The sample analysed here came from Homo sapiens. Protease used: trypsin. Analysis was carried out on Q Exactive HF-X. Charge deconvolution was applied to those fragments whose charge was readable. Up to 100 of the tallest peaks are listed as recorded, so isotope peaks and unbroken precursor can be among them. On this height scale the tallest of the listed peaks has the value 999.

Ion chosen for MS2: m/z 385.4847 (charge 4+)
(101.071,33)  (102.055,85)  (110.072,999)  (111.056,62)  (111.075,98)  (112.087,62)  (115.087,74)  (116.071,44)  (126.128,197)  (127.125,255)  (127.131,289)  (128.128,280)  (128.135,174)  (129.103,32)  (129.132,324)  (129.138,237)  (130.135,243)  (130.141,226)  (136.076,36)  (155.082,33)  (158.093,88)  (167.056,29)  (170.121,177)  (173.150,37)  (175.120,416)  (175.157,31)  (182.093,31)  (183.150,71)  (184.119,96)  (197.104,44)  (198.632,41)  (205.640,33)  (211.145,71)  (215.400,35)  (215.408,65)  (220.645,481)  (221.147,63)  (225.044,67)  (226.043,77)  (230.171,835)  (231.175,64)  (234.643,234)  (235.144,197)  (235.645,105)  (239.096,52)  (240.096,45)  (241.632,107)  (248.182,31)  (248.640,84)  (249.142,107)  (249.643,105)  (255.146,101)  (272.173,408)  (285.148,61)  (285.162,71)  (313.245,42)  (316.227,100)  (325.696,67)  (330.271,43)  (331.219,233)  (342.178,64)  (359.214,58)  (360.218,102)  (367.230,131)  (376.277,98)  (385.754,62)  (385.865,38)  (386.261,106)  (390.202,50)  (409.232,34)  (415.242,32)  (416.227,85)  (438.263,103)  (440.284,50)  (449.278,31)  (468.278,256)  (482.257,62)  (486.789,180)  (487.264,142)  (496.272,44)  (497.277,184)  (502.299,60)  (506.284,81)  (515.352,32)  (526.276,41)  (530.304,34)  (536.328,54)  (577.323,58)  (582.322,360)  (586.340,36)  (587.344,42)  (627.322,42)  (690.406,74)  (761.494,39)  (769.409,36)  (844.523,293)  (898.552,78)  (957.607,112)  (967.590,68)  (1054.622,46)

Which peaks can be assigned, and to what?
| m/z | ion |
|---|---|
| 175.120 | y1 +R |
| 416.227 | y4 +GPS |
| 487.264 | y5 +A |
| 844.523 | y6 +K(+229.16) |
| 957.607 | y7 +L |
| 536.328 | y8^2 +N |
| 331.219 | b1 +(+229.16)-T |
| 468.278 | b2 +H |
| 234.643 | b2^2 |
| 582.322 | b3 +N |
| 158.093 | y1-NH3 |
| 342.178 | y3-NH3 |
| 1054.622 | y8-NH3 |
| 440.284 | a2 |
| 110.072 | Imm-H |
| 112.087 | Imm-R-NH3 |
| 230.171 | tag ion |
| 126.128 | reporter ion |
| 127.125 | reporter ion |
| 127.131 | reporter ion |
| 128.128 | reporter ion |
| 128.135 | reporter ion |
| 129.132 | reporter ion |
| 129.138 | reporter ion |
| 130.135 | reporter ion |
| 130.141 | reporter ion |
| 111.075 | Imm-H+i |
| 231.175 | tag ion+i |

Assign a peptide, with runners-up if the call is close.
1. (+229.16)-THNLK(+229.16)AGPSR (prob. 98%)

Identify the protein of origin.
Glycerol-3-phosphate dehydrogenase, mitochondrial (GPD2, P43304), residues 454 to 463.

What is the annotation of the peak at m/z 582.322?
Ion: b3. m/z: 582.322. Corresponds to the first 3 residues (THN), charge 1+.

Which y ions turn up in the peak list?
y1, y4, y5, y6, y7 and y8.